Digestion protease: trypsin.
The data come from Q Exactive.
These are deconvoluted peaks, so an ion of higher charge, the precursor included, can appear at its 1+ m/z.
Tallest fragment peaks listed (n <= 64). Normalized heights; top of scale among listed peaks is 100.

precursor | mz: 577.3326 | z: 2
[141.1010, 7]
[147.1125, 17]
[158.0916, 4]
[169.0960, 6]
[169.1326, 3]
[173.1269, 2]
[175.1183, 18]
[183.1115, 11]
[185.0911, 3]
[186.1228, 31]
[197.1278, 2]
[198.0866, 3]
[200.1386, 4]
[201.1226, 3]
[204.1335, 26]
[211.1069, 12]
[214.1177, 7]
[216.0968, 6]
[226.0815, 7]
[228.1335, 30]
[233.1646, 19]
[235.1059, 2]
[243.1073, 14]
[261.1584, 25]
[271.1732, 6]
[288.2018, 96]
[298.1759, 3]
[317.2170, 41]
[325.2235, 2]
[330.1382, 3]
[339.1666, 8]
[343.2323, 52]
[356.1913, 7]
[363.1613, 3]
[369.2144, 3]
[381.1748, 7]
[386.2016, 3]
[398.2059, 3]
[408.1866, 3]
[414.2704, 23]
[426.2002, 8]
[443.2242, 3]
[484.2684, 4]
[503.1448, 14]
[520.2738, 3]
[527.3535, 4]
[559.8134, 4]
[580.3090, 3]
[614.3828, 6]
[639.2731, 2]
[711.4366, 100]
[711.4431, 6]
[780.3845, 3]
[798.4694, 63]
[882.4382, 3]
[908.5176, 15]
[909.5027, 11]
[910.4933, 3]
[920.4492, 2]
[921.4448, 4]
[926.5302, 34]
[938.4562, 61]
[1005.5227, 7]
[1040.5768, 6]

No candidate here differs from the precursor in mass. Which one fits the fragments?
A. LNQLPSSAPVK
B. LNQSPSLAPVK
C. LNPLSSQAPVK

B, LNQSPSLAPVK.

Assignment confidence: confident, 99%
Ion assignments: y1 = 147.1125, a2 = 200.1386, b2-NH3 = 211.1069, b2 = 228.1335, internal PSL = 298.1759, y3-H2O = 325.2235, internal NQS = 330.1382, b3-NH3 = 339.1666, y3 = 343.2323, b3 = 356.1913, internal PSLA = 369.2144, y4 = 414.2704, b4-NH3 = 426.2002, b4 = 443.2242, y5 = 527.3535, y6 = 614.3828, y7 = 711.4431, y8 = 798.4694, y9-H2O = 908.5176, y9-NH3 = 909.5027, y9 = 926.5302, y10 = 1040.5768